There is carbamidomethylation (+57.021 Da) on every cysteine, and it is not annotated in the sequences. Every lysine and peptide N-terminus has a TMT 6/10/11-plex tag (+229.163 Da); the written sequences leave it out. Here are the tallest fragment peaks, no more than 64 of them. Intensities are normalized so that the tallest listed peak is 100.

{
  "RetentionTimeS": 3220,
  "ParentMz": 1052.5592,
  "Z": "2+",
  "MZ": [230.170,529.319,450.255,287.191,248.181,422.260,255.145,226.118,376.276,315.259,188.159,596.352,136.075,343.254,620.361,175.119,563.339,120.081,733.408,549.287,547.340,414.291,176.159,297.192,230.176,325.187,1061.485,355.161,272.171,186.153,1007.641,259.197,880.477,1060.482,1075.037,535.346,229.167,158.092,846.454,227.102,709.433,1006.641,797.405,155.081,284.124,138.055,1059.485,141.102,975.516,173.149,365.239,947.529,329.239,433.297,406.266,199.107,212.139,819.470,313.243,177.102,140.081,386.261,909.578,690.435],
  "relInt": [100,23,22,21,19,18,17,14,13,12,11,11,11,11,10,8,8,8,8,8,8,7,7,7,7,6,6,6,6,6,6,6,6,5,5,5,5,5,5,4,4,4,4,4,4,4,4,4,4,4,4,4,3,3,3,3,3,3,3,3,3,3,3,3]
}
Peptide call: IADFGFSNEFTVGNK
Conf.: 0.99
Modified residues: only the fixed ones | Formula: C91[13C]8H148N20[15N]2O28 | Calculated mass: 2103.1043 Da | Matched intensity: 35% | Bond coverage: 7 of 14 | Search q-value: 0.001 | From protein: Serine/threonine-protein kinase MARK1 (Mark1, O08678) | Protein positions: 198-212 | Species: Rattus norvegicus
Interpreted peaks: imm(F) at 120.081, cleaved tag at 230.170, a1 at 315.259, b1 at 343.254, y1 at 376.276, b2 at 414.291, b3 at 529.319, y3 at 547.340, b5 at 733.408, b6 at 880.477

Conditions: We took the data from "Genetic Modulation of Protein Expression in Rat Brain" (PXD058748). Sample source (organism): Rattus norvegicus. The sample: material: whole brain. Proteolysis was carried out with trypsin. How were the spectra acquired? On Orbitrap Fusion, using HCD.